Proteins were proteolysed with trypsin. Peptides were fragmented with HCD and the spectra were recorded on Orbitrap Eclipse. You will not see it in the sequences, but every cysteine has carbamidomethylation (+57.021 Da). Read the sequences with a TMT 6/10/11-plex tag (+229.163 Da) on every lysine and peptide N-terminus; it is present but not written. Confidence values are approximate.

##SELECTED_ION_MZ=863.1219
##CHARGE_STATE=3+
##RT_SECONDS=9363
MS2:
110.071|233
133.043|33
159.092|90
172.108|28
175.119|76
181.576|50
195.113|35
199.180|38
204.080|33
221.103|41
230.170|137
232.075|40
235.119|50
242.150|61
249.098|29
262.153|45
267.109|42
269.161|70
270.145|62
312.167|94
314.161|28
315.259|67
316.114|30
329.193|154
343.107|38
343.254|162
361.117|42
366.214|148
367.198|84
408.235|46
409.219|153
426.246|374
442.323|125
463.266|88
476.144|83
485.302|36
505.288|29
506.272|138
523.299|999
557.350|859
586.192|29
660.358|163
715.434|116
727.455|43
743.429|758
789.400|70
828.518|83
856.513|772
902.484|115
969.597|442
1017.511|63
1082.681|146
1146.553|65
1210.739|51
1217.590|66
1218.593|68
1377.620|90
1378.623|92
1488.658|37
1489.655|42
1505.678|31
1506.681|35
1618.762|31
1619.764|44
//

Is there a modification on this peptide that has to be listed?
No, none to report.

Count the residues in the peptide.
Residues: 20.

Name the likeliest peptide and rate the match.
LVDWIILQCAEDIEHPPPGR
Probability: 0.99

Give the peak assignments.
{"110.071": "imm H", "133.043": "imm C(cam)", "159.092": "imm W", "175.119": "y1+", "195.113": "PP internal", "204.080": "CA-CO internal", "230.170": "cleaved tag", "232.075": "CA internal", "235.119": "HP internal", "242.150": "LQ internal", "249.098": "EH-H2O internal", "262.153": "y5++", "267.109": "EH internal", "312.167": "y3-NH3+", "315.259": "a1+", "316.114": "AED internal", "329.193": "y3+", "343.107": "CAE-H2O internal", "343.254": "b1+", "361.117": "CAE internal", "408.235": "y4-H2O+", "409.219": "y4-NH3+", "426.246": "y4+", "442.323": "b2+", "476.144": "CAED internal", "506.272": "y5-NH3+", "523.299": "y5+", "557.350": "b3+", "660.358": "y6+", "715.434": "a4+", "743.429": "b4+", "789.400": "y7+", "828.518": "a5+", "856.513": "b5+", "902.484": "y8+", "969.597": "b6+", "1017.511": "y9+", "1082.681": "b7+", "1146.553": "y10+", "1210.739": "b8+", "1217.590": "y11+", "1218.593": "y11+ isotope", "1377.620": "y12+", "1378.623": "y12+ isotope", "1488.658": "y13-NH3+", "1489.655": "y13-NH3+ isotope", "1505.678": "y13+", "1506.681": "y13+ isotope", "1618.762": "y14+", "1619.764": "y14+ isotope"}

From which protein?
Transgelin-3 (Tagln3, Q9R1Q8), residues 30 to 49 (not unique: other genes encoding it, 1).